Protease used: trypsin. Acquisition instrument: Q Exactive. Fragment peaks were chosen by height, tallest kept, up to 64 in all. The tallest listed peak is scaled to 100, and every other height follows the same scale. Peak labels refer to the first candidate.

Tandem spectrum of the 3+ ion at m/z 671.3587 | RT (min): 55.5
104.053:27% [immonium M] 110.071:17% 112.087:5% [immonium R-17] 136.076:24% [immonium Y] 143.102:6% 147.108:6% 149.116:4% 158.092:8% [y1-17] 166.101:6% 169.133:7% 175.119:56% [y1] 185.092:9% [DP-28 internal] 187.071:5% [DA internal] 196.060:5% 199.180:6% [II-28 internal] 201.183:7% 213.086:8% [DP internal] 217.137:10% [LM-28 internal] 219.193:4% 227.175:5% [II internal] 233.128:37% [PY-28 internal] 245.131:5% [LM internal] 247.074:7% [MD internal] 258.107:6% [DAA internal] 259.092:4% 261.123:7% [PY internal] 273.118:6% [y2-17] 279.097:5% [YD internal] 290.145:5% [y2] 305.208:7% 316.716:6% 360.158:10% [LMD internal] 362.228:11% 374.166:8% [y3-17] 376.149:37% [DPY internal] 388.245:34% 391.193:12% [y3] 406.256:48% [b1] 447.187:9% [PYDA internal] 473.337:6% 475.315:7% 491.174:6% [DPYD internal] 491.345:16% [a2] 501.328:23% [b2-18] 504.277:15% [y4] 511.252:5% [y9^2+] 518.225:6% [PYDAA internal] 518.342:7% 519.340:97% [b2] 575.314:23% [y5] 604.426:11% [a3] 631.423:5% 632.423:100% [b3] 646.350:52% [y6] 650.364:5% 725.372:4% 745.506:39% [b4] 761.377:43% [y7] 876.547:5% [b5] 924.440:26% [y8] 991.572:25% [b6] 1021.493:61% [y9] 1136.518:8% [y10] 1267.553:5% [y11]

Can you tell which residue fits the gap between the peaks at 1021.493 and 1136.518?
A residue mass of 115.027, that of aspartate (D), matches the observed gap of 115.025.

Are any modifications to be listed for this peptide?
Yes. On the peptide: an iTRAQ 8-plex tag on the N-terminus.

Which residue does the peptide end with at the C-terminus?
Arginine [R].

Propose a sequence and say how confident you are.
[+304.2054]-TIILMDPYDAALTDR
Chance of being right: 99%

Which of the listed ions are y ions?
y1, y2, y3, y4, y5, y6, y7, y8, y9, y10 and y11.

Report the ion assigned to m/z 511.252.
m/z 511.252 is assigned as y9^2+, that is, the last 9 residues (PYDAALTDR), charge 2+.

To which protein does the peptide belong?
Long-chain-fatty-acid--CoA ligase (A0A5J6BAJ3), residues 208 to 222.